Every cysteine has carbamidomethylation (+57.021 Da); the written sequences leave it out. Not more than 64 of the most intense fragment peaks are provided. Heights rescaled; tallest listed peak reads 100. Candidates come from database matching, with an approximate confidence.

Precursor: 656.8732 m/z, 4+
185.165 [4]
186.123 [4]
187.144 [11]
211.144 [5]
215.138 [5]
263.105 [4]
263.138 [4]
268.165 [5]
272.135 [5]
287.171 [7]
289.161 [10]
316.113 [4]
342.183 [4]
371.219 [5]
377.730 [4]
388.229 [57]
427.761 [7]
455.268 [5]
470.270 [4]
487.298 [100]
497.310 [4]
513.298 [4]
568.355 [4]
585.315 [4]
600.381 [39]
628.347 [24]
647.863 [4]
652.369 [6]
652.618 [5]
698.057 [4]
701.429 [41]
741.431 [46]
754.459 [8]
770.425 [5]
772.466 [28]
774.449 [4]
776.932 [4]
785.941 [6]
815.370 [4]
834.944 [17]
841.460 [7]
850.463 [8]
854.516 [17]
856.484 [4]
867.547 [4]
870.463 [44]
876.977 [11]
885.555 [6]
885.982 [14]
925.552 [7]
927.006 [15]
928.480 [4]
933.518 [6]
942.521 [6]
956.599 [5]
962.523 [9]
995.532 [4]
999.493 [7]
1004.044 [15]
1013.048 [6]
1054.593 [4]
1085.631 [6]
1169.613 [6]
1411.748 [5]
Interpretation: TGKPLMIIAEDIEKEALATLVVNR
Conf.: confident
Other candidates: none close
Elemental formula: C116H202N30O36S | Precursor mass error: +0.7 ppm | Matched intensity: 92% | Bond coverage: 18 of 23 | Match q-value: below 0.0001 | Precursor neutral mass: 2623.464 Da | Order taken from the database: T1-K3, P4-L5, I12-E13, N23-R24
Ions assigned: 289.161: y2 | 388.229: y3 | 487.298: y4 | 600.381: y5 | 701.429: y6 | 772.466: y7 | 885.555: y8 | 1085.631: y10 | 785.941: y14++ | 850.463: y15++ | 885.982: y16++ | 942.521: y17++ | 287.171: b3 | 497.310: b5 | 628.347: b6 | 741.431: b7 | 371.219: b7++ | 854.516: b8 | 427.761: b8++ | 925.552: b9 | 1054.593: b10 | 1169.613: b11 | 585.315: b11++ | 1411.748: b13 | 770.425: b14++ | 834.944: b15++ | 870.463: b16++ | 927.006: b17++ | 962.523: b18++ | 1013.048: b19++ | 272.135: y2-NH3 | 470.270: y4-NH3 | 754.459: y7-H2O | 377.730: y7-H2O++ | 867.547: y8-H2O | 776.932: y14-H2O++ | 841.460: y15-H2O++ | 876.977: y16-H2O++ | 933.518: y17-H2O++ | 1004.044: b19-H2O++ | 652.369: precursor-H2O++++ | 652.618: precursor-NH3++++ | 186.123: internal-GK | 187.144: internal-TL-CO | 211.144: internal-PL | 215.138: internal-TL | 316.113: internal-AED | 342.183: internal-PLM | 455.268: internal-PLMI | 568.355: internal-PLMII

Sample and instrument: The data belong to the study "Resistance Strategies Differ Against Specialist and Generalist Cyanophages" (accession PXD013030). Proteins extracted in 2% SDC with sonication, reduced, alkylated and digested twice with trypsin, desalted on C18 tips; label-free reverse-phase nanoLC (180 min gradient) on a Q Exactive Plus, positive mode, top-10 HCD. Experimental condition: organism: Synechococcus; treatment: uninfected. The enzyme used for digestion was trypsin. Spectra were acquired by HCD fragmentation.